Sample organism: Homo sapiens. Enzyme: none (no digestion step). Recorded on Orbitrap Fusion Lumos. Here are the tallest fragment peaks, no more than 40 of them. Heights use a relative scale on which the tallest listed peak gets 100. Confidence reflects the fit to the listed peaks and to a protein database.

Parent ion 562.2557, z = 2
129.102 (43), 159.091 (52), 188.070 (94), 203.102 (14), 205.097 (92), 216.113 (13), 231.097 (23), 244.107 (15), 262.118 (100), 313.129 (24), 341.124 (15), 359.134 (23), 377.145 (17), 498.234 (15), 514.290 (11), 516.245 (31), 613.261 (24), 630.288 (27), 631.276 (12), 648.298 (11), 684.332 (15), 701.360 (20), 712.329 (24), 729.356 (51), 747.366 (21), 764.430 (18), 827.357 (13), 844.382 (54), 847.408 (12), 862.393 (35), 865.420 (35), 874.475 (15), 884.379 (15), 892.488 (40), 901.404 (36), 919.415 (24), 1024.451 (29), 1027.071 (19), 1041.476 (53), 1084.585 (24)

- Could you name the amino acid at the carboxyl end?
  Tryptophan, W.

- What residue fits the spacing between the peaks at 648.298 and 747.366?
  The difference is 99.068, which corresponds to valine (V), residue mass 99.068.

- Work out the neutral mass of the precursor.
  1122.497 Da, the result of (m/z minus 1.00728) times 2.

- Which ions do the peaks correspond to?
  y(1) (205.097) | y(2) (262.118) | y(3) (377.145) | y(7) (865.420) | b(5) (648.298) | b(6) (747.366) | b(7) (862.393) | b(8) (919.415) | y(2)-H2O (244.107) | y(3)-H2O (359.134) | y(7)-H2O (847.408) | b(4)-H2O (516.245) | b(5)-H2O (630.288) | b(5)-NH3 (631.276) | b(6)-H2O (729.356) | b(7)-H2O (844.382) | b(8)-H2O (901.404) | a(2) (231.097) | immonium W (159.091)

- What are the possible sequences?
  EEKFNVDGW, probability 99%

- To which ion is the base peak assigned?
  At m/z 262.118 the ion is y(2), which denotes the last 2 residues (GW), charge 1+.

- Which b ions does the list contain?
  b5, b6, b7 and b8.

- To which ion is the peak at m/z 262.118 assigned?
  The peak at m/z 262.118 is assigned to y(2), which represents the last 2 residues (GW), charge 1+.